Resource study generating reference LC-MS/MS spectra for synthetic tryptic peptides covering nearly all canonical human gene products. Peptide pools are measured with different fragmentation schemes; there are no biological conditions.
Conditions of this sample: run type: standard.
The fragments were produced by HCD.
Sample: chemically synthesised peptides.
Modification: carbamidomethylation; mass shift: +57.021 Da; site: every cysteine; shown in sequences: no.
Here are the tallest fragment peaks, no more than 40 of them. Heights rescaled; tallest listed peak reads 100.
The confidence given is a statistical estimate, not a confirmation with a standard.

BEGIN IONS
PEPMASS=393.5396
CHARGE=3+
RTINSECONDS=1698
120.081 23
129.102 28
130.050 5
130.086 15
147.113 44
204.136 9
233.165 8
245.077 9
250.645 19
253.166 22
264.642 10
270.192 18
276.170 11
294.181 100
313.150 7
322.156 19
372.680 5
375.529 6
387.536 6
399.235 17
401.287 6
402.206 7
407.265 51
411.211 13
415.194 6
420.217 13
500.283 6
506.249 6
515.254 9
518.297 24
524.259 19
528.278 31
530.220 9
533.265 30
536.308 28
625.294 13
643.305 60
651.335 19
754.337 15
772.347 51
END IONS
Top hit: LREEDEIFK
Chance of being right: 0.99
Modifications: none; Elemental formula: C52H83N13O18; Monoisotopic mass: 1177.5979 Da; Precursor error: -0.8 ppm; Matched intensity: 88%; Backbone bonds with an ion: 8 of 8
Ion assignments:
294.181,y2
643.305,b5
772.347,b6
407.265,y3
147.113,y1
528.278,b4
533.265,y8^2+
129.102,y1-H2O
536.308,y4
518.297,y4-H2O
120.081,immonium F
253.166,b2-NH3
322.156,b5^2+
651.335,y5
524.259,y8-H2O^2+
270.192,b2
399.235,b3
754.337,b6-H2O
130.086,y1-NH3
625.294,b5-H2O
276.170,y2-H2O
264.642,b4^2+
530.220,REED internal
204.136,y3^2+
245.077,ED internal
313.150,b5-H2O^2+
500.283,a4
387.536,precursor-H2O^3+
415.194,REE internal